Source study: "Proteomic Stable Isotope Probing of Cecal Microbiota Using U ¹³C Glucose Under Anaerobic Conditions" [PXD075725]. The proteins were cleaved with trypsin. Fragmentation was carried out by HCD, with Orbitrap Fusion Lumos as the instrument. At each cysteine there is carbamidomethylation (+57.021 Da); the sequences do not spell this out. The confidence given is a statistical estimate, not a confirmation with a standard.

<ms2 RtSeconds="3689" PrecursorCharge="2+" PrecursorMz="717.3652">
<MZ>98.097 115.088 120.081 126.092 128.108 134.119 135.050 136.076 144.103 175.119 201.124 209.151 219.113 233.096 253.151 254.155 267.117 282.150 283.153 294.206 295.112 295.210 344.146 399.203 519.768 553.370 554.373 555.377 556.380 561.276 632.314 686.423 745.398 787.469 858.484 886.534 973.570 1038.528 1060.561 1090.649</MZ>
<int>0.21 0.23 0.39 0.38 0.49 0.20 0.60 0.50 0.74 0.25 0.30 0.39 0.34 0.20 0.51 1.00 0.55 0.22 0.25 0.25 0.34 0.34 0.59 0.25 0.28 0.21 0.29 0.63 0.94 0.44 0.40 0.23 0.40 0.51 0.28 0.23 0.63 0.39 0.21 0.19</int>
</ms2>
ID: EMIAMLLAGGQGSR
Reliability: strong, 90%
Calculated mass: 1432.7167 Da | Precursor mass error: -0.6 ppm | Bond coverage: 6 of 13 | Precursor neutral mass: 1432.716 Da | Residues whose order the peaks leave open: E1-I3, A4-M5, G9-S13
Ion assignments: 175.119 y1, 561.276 y6, 632.314 y7, 745.398 y8, 858.484 y9, 1060.561 y11, 233.096 a2